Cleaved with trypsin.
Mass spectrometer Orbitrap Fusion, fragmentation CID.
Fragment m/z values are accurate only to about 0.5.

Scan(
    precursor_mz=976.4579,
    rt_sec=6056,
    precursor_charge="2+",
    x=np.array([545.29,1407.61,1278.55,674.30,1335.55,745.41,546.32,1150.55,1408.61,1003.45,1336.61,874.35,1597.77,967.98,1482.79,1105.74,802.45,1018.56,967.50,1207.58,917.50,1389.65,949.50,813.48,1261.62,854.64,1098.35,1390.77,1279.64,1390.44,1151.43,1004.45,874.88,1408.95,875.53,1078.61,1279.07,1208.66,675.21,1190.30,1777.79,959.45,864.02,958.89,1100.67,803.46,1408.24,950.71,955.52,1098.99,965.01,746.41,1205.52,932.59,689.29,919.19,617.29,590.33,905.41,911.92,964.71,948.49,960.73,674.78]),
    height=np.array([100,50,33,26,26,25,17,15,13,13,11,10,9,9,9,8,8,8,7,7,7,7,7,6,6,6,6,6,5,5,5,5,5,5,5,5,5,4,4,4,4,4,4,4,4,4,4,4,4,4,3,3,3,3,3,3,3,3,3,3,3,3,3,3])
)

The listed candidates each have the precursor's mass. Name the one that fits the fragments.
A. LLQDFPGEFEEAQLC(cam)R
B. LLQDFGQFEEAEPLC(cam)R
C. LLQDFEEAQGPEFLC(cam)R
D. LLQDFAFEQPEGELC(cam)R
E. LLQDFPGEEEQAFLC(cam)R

B - LLQDFGQFEEAEPLC(cam)R. A count of matched b and y ions gives 6 for A, 17 for B, 7 for C, 6 for D and 5 for E.

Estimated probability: 99%
Matched peaks: y_4 at 545.29, y_4 iso1 at 546.32, b_5 at 617.29, y_5 or b_6 at 674.30, y_6 at 745.41, y_6 iso1 at 746.41, b_7 at 802.45, b_7 iso1 at 803.46, y_7 at 874.35, b_8-NH3 at 932.59, b_8 at 949.50, precursor-H2O++ at 967.50, y_8 at 1003.45, y_8 iso1 at 1004.45, b_9 at 1078.61, y_9 at 1150.55, y_9 iso1 at 1151.43, b_10 at 1207.58, b_10 iso1 at 1208.66, y_10 at 1278.55, y_11 at 1335.55, y_11 iso1 at 1336.61, b_12-H2O at 1389.65, b_12 at 1407.61, y_12 at 1482.79, y_13 at 1597.77, b_15 at 1777.79